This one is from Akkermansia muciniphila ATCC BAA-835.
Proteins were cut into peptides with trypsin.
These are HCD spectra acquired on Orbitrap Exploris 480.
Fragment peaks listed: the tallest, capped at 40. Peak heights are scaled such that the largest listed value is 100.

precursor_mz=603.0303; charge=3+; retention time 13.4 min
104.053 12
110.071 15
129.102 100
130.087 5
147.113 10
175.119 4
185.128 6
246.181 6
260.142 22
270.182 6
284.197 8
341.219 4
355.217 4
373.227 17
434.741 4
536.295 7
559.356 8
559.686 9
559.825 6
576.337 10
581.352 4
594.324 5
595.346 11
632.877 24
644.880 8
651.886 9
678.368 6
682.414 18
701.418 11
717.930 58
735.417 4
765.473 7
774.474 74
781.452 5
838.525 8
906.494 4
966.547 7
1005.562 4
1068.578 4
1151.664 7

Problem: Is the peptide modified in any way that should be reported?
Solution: No, there is none to report.

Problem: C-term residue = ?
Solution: K (lysine).

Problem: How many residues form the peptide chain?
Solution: 17 residues.

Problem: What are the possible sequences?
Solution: MKIAVIGKGGREHALVK
Match probability: 99%

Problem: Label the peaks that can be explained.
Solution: 147.11 [y1] | 246.18 [y2] | 966.55 [y9] | 1151.66 [y11] | 576.34 [y11(2+)] | 632.88 [y12(2+)] | 682.41 [y13(2+)] | 717.93 [y14(2+)] | 774.47 [y15(2+)] | 838.53 [y16(2+)] | 260.14 [b2] | 373.23 [b3] | 781.45 [b15(2+)] | 129.10 [y1-H2O] | 130.09 [y1-NH3] | 765.47 [y15-H2O(2+)] | 355.22 [b3-H2O] | 185.13 [internal-IA] | 270.18 [internal-VIG] | 284.20 [internal-IAV] | 341.22 [internal-AVIG] | 104.05 [Imm-M] | 110.07 [Imm-H]

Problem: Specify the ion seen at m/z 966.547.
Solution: You are looking at y9 at m/z 966.547, which corresponds to the last 9 residues (GGREHALVK), charge 1+.

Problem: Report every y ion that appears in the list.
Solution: y1, y2, y9, y11, y12, y13, y14, y15 and y16.

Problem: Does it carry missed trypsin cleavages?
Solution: Total missed: 3 (after K2, K8 and R11).

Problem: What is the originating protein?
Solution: Phosphoribosylamine--glycine ligase (purD, B2UN65), residues 1 to 17.